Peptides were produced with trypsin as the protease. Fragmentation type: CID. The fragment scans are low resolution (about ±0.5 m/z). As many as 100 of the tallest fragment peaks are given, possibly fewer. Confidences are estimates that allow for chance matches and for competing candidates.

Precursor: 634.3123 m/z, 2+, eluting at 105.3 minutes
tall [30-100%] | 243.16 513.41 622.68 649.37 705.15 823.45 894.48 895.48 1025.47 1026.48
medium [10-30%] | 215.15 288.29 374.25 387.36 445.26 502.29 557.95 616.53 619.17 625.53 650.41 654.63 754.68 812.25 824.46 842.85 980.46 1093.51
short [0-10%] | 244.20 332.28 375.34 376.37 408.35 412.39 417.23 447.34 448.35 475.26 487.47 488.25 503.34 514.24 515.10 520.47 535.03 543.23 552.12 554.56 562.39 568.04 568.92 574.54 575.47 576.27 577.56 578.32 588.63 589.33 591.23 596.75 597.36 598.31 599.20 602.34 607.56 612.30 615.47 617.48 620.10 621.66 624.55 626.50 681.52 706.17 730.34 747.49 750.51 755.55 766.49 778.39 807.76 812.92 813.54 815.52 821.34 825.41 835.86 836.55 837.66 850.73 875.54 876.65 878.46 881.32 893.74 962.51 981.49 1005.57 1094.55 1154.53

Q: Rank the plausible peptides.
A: IEMAC(pam)FDVIR [90%]

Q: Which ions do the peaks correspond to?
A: 215.15: a2 | 243.16: b2 | 288.29: y2 | 374.25: b3 | 375.34: b3+i | 387.36: y3 | 417.23: a4 | 445.26: b4 | 502.29: y4 | 513.41: y8^2 | 619.17: b5 | 620.10: b5+i | 625.53: parent-H2O^2 | 649.37: y5 | 650.41: y5+i | 766.49: b6 | 823.45: y6 | 824.46: y6+i | 881.32: b7 | 894.48: y7 | 895.48: y7+i | 962.51: b8-H2O | 980.46: b8 | 981.49: b8+i | 1025.47: y8 | 1026.48: y8+i | 1093.51: b9 | 1094.55: b9+i | 1154.53: y9

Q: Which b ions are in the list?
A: b2, b3, b4, b5, b6, b7, b8 and b9.

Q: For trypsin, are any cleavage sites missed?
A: Zero missed sites.

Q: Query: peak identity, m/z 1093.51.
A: The peak at m/z 1093.51 is assigned to b9, which represents the first 9 residues (IEMACFDVI), charge 1+.